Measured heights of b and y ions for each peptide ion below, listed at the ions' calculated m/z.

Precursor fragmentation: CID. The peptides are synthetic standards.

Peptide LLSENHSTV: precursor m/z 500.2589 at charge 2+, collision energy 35
219.134 1 y2
222.116 1 y4^2
227.175 26 b2
306.166 1 y3
314.207 4 b3
347.680 1 b6^2
387.175 6 y7^2
391.196 1 b7^2
441.719 13 b8^2
443.225 7 y4
443.250 7 b4
443.717 7 y8^2
557.268 5 y5
557.293 5 b5
686.310 6 y6
694.352 2 b6
773.342 100 y7
781.384 2 b7
882.432 7 b8
886.427 4 y8

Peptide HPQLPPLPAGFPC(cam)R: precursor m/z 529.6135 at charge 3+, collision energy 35
168.078 1 y2^2
175.119 2 y1
182.092 1 b3^2
216.605 3 y3^2
235.119 1 b2
287.161 7 b5^2
290.139 2 y4^2
318.650 1 y5^2
335.687 13 b6^2
354.168 2 y6^2
363.178 1 b3
392.229 9 b7^2
402.695 100 y7^2
432.202 20 y3
440.756 24 b8^2
459.237 5 y8^2
476.262 20 b4
476.274 20 b9^2
504.785 23 b10^2
507.763 12 y9^2
556.289 4 y10^2
573.314 4 b5
578.319 23 b11^2
579.271 13 y4
626.846 1 b12^2
636.292 22 y5
670.367 7 b6
676.861 2 y12^2
707.329 39 y6
725.387 2 y13^2
783.451 56 b7
804.382 11 y7
880.504 3 b8
917.466 1 y8
951.541 1 b9
1008.562 2 b10
1014.519 1 y9
1155.631 1 b11

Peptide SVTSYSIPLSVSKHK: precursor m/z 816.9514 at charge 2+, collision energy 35
284.172 2 y2
288.155 3 b3
375.187 2 b4
412.267 2 y3
448.272 4 y8^2
499.299 8 y4
538.251 3 b5
548.330 2 y10^2
598.367 5 y5
625.283 6 b6
629.861 5 y11^2
673.377 6 y12^2
675.369 4 b13^2
685.399 14 y6
723.901 25 y13^2
738.367 7 b7
743.899 19 b14^2
773.435 28 y14^2
798.483 91 y7
835.420 3 b8
895.536 100 y8
948.504 2 b9
1008.620 14 y9
1035.536 2 b10
1095.652 27 y10
1258.715 9 y11
1345.747 4 y12
1349.731 1 b13
1446.795 2 y13
1486.790 6 b14